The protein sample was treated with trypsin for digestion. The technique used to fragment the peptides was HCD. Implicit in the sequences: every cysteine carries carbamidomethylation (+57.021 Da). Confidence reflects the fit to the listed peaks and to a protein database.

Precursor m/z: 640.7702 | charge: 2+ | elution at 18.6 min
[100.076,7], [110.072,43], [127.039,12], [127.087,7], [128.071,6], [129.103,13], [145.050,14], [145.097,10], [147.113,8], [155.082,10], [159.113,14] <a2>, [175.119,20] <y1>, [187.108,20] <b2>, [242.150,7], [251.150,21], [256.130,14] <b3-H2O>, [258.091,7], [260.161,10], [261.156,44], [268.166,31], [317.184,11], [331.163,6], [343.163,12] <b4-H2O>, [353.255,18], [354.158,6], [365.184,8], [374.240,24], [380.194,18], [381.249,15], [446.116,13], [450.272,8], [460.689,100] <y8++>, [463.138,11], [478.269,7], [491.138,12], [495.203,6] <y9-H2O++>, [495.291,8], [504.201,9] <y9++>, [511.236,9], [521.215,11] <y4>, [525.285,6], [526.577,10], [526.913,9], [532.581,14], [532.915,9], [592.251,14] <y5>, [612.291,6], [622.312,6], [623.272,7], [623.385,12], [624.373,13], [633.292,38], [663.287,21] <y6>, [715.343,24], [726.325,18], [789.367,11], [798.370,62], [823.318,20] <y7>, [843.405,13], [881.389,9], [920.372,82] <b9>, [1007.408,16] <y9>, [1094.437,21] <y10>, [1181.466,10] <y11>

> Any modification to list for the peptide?
Nope.

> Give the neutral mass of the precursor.
A neutral mass of 1279.526 Da follows from (m/z − 1.00728) × 2.

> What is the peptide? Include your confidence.
VSSSPCAACADR (near certain, 99%)

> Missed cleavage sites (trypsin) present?
Missed cleavages: none.

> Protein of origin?
C->U-editing enzyme APOBEC-2 (APOBEC2, Q9Y235), residues 123 to 134.

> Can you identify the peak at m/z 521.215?
For m/z 521.215, the assignment is y4: the last 4 residues (CADR), charge 1+.